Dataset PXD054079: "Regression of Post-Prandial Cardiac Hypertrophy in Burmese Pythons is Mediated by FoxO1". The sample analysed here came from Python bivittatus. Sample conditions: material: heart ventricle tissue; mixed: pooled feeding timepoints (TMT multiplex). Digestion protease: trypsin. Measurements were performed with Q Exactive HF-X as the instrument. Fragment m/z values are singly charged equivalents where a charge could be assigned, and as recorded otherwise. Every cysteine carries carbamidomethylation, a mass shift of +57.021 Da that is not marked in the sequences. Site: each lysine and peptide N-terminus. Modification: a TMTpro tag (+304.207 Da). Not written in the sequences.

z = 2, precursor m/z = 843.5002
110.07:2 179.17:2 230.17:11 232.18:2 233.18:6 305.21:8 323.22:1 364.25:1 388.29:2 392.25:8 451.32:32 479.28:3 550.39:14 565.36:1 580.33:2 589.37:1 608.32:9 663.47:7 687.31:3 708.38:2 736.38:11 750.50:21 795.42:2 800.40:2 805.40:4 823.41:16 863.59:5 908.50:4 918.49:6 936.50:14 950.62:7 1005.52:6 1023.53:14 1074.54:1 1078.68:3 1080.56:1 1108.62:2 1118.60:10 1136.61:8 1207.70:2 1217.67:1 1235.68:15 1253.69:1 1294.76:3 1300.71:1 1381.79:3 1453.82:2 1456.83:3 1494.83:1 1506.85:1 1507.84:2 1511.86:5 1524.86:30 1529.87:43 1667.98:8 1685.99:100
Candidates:
1. SSEQSISLVK, 99%
Mods: only the fixed ones | Precursor error: +0.1 ppm | Share of listed intensity explained: 71% | Organism: Python bivittatus | Measured neutral mass: 1684.986 Da | Order not fixed by the main ion series: none
Labelled peaks: 305.21 = tag ion, 364.25 = a1, 392.25 = b1, 451.32 = y1, 479.28 = b2, 550.39 = y2, 580.33 = a3, 608.32 = b3, 663.47 = y3, 708.38 = a4, 736.38 = b4, 750.50 = y4, 795.42 = a5, 805.40 = b5-H2O, 823.41 = b5, 863.59 = y5, 908.50 = a6, 918.49 = b6-H2O, 936.50 = b6, 950.62 = y6, 1005.52 = b7-H2O, 1023.53 = b7, 1078.68 = y7, 1108.62 = a8, 1118.60 = b8-H2O, 1136.61 = b8, 1217.67 = b9-H2O, 1235.68 = b9, 1294.76 = y9, 1685.99 = precursor